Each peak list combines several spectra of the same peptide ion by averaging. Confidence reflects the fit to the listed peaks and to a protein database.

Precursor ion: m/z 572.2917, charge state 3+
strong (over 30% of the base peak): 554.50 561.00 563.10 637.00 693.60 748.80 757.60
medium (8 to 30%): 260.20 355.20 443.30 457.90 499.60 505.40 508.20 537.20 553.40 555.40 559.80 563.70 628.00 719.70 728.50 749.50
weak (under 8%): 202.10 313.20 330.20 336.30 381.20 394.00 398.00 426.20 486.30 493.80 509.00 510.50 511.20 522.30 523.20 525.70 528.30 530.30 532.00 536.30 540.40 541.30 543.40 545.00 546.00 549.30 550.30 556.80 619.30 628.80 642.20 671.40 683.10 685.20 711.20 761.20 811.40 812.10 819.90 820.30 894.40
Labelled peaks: y(2) (260.20) | y(4) (486.30) | y(6) (671.40) | y(8)++ (457.90) | y(9)++ (508.20) | y(11)++ (637.00) | y(12)++ (693.60) | y(13)++ (757.60) | y(13)+++ (505.40) | b(2) (202.10) | b(3) (330.20) | b(4) (443.30) | b(13)++ (728.50) | y(11)-H2O++ (628.00) | b(4)-NH3 (426.20) | b(13)-H2O++ or b(13)-NH3++ (719.70)
Match: SNQLEQTQDGKPELK
Confidence in the match: confident, 99%
Modified residues: none; Bond coverage: 8 of 14; Source protein: Pre-rRNA-processing protein esf1 (esf1, O74828); Residues: 641-655; Species: Schizosaccharomyces pombe; Order not shown by the fragments: S1-N2, E5-Q6, Q8-D9, G10-K11, P12-E13, L14-K15

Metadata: The analysed material came from Schizosaccharomyces pombe. Ion dissociation was performed by CID. Fragment tolerance: 0.5 m/z.